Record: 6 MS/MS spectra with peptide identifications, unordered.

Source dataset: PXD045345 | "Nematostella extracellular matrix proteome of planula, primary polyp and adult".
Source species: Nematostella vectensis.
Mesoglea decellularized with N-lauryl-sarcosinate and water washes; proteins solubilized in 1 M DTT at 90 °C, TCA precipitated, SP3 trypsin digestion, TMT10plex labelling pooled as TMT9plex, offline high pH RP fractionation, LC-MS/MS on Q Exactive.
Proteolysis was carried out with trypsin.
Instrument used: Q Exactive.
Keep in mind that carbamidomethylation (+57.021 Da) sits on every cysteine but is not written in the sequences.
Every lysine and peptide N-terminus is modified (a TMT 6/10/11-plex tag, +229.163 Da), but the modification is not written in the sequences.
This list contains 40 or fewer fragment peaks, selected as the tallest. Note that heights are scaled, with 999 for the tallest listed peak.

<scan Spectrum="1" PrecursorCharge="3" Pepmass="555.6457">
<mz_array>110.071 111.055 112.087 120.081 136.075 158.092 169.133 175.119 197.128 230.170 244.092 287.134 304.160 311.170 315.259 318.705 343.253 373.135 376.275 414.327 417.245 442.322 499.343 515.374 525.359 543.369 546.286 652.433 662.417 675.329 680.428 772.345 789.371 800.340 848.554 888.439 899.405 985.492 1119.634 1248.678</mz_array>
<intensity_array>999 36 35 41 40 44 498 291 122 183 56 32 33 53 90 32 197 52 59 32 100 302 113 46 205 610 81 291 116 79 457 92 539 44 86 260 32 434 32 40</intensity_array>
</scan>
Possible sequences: {"IVTHPVNEELER": "high"}
Interpreted peaks: 110.071 (imm H) | 112.087 (imm R-NH3) | 158.092 (y1-NH3) | 169.133 (int PV-CO) | 175.119 (y1) | 197.128 (int PV) | 230.170 (tag ion) | 244.092 (int NE) | 287.134 (y2-NH3) | 304.160 (y2) | 311.170 (int PVN) | 315.259 (a1) | 343.253 (b1) | 373.135 (int NEE) | 414.327 (a2) | 417.245 (y3) | 442.322 (b2) | 515.374 (a3) | 525.359 (b3-H2O) | 543.369 (b3) | 546.286 (y4) | 652.433 (a4) | 662.417 (b4-H2O) | 675.329 (y5) | 680.428 (b4) | 772.345 (y6-NH3) | 789.371 (y6) | 888.439 (y7) | 985.492 (y8) | 1119.634 (b8) | 1248.678 (b9)

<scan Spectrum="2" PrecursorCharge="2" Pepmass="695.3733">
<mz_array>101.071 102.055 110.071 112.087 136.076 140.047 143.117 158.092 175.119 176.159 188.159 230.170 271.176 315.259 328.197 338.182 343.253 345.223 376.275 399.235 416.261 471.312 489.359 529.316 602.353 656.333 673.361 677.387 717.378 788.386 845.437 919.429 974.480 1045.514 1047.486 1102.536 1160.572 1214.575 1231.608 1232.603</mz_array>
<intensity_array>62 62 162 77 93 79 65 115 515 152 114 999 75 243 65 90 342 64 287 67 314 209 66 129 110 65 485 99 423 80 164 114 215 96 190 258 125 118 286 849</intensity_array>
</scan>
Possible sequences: {"LQMDQEAGIR": "high"}
Interpreted peaks: 101.071 (imm Q) | 102.055 (imm E) | 112.087 (imm R-NH3) | 158.092 (y1-NH3) | 175.119 (y1) | 230.170 (tag ion) | 271.176 (y2-NH3) | 315.259 (a1) | 328.197 (y3-NH3) | 343.253 (b1) | 345.223 (y3) | 399.235 (y4-NH3) | 416.261 (y4) | 471.312 (b2) | 602.353 (b3) | 656.333 (y6-NH3) | 673.361 (y6) | 717.378 (b4) | 788.386 (y7) | 845.437 (b5) | 919.429 (y8) | 974.480 (b6) | 1045.514 (b7) | 1047.486 (y9) | 1102.536 (b8)

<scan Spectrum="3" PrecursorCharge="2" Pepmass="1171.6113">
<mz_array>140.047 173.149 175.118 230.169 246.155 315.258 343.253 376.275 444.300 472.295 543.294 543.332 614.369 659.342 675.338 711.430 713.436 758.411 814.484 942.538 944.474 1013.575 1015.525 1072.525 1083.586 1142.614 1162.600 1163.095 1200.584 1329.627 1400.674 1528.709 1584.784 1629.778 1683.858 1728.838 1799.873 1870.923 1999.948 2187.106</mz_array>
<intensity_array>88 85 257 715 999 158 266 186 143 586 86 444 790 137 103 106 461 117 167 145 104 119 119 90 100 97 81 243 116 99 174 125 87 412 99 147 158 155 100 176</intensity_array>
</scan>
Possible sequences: {"LEAAVTQAEQQGEVALNDAR": "high"}
Interpreted peaks: 175.118 (y1) | 230.169 (tag ion) | 246.155 (y2) | 315.258 (a1) | 343.253 (b1) | 444.300 (a2) | 472.295 (b2) | 543.332 (b3) | 614.369 (b4) | 659.342 (y6) | 713.436 (b5) | 758.411 (y7) | 814.484 (b6) | 942.538 (b7) | 944.474 (y9) | 1013.575 (b8) | 1072.525 (y10) | 1142.614 (b9) | 1162.600 (precursor-H2O²⁺) | 1163.095 (precursor-NH3²⁺) | 1200.584 (y11) | 1329.627 (y12) | 1400.674 (y13) | 1528.709 (y14) | 1584.784 (b13) | 1629.778 (y15) | 1683.858 (b14) | 1728.838 (y16) | 1799.873 (y17) | 1870.923 (y18) | 1999.948 (y19)

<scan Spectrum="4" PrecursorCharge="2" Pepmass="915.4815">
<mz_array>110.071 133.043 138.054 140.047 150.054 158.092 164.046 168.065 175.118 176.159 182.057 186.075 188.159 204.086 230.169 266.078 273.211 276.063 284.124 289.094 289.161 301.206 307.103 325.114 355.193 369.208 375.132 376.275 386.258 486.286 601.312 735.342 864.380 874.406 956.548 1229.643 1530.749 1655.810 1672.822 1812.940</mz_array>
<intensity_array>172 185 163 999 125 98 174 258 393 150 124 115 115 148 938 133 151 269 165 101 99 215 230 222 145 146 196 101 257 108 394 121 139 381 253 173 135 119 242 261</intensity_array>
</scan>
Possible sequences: {"AGQDSGEPSVLSAIGGR": "fairly high"}
Interpreted peaks: 158.092 (y1-NH3) | 175.118 (y1) | 230.169 (tag ion) | 273.211 (a1) | 284.124 (int GEP) | 289.161 (y3) | 301.206 (b1) | 486.286 (b3) | 601.312 (b4) | 874.406 (b7) | 956.548 (y10) | 1229.643 (y13)

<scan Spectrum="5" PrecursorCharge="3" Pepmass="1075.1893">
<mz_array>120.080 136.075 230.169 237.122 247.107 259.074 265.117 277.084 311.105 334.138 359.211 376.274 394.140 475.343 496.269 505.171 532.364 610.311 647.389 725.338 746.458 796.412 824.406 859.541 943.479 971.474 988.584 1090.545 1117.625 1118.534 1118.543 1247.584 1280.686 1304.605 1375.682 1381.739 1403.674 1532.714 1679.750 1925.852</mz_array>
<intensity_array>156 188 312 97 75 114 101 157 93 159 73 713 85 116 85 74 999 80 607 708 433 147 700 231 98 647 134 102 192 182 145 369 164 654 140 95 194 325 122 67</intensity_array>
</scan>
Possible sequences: {"EHNDVFFEGVEM(ox)YTYEELVDGVK": "high"}
Interpreted peaks: 120.080 (imm F) | 136.075 (imm Y) | 230.169 (tag ion) | 237.122 (int YT-CO) | 247.107 (int YT-H2O) | 259.074 (int EM(ox)-H2O) | 265.117 (int YT) | 277.084 (int EM(ox)) | 311.105 (int M(ox)Y) | 334.138 (int FEG) | 359.211 (b1) | 376.274 (y1) | 475.343 (y2) | 496.269 (b2) | 532.364 (y3) | 610.311 (b3) | 647.389 (y4) | 725.338 (b4) | 746.458 (y5) | 796.412 (a5) | 824.406 (b5) | 859.541 (y6) | 943.479 (a6) | 971.474 (b6) | 988.584 (y7) | 1090.545 (a7) | 1117.625 (y8) | 1118.534 (y17-NH3²⁺) | 1118.543 (b7) | 1247.584 (b8) | 1280.686 (y9) | 1304.605 (b9) | 1375.682 (a10) | 1381.739 (y10) | 1403.674 (b10) | 1532.714 (b11) | 1679.750 (b12) | 1925.852 (b14-H2O)

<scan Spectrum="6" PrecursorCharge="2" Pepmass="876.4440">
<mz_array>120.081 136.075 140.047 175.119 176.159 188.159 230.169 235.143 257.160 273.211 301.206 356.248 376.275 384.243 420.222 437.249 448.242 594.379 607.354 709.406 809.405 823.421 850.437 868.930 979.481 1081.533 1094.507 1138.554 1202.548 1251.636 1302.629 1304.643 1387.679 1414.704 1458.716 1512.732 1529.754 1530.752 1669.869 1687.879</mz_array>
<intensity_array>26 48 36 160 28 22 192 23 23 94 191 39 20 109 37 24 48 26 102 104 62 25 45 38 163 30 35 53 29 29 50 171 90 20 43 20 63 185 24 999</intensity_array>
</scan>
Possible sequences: {"AM(ox)PLDENEGIYVR": "high"}
Interpreted peaks: 136.075 (imm Y) | 175.119 (y1) | 230.169 (tag ion) | 257.160 (y2-NH3) | 273.211 (a1) | 301.206 (b1) | 384.243 (b2-CH4SO) | 420.222 (y3-NH3) | 437.249 (y3) | 448.242 (b2) | 594.379 (b4-CH4SO) | 607.354 (y5) | 709.406 (b5-CH4SO) | 850.437 (y7) | 979.481 (y8) | 1081.533 (b8-CH4SO) | 1094.507 (y9) | 1138.554 (b9-CH4SO) | 1202.548 (b9) | 1251.636 (b10-CH4SO) | 1304.643 (y11) | 1387.679 (y12-CH4SO) | 1414.704 (b11-CH4SO)